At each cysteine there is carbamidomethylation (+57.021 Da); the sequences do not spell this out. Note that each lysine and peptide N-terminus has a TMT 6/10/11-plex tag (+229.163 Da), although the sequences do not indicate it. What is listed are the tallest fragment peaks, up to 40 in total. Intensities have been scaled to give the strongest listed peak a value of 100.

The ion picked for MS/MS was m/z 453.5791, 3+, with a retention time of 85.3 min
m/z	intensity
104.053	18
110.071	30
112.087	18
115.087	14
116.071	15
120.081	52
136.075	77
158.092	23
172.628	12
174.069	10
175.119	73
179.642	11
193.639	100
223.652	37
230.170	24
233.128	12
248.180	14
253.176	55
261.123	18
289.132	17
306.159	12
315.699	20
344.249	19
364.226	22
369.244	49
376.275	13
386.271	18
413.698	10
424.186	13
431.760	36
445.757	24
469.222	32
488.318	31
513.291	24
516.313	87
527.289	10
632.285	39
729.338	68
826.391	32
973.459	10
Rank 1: RFPPYYMR - 99%
PTMs: only the fixed ones | Matched intensity: 69% | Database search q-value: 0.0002 | From protein: Y-box-binding protein 1 (Ybx1, P62960) | Protein's organism: Mus musculus | Residues whose order the peaks leave open: none
Fragment assignments:
y1: 175.119
y2: 306.159
y3: 469.222
y4: 632.285
y5: 729.338
y6: 826.391
y6^2+: 413.698
y7: 973.459
b1: 386.271
b1^2+: 193.639
b3^2+: 315.699
b4^2+: 364.226
b5^2+: 445.757
b6^2+: 527.289
y1-17: 158.092
y2-17: 289.132
b2-17: 516.313
internal PY-28: 233.128
internal PY: 261.123
internal PYY: 424.186
Imm-M: 104.053
Imm-R-17: 112.087
Imm-F: 120.081
Imm-Y: 136.075
intact tag: 230.170

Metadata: The specimen is from Mus musculus. The sample: material: primary lung fibroblasts; tmt channels: control, hypoosmotic, hyperosmotic, low temperature, high temperature (duplicates) mixed in one run. Protease for the digest: trypsin. MS2 spectra: HCD, acquired on Q Exactive.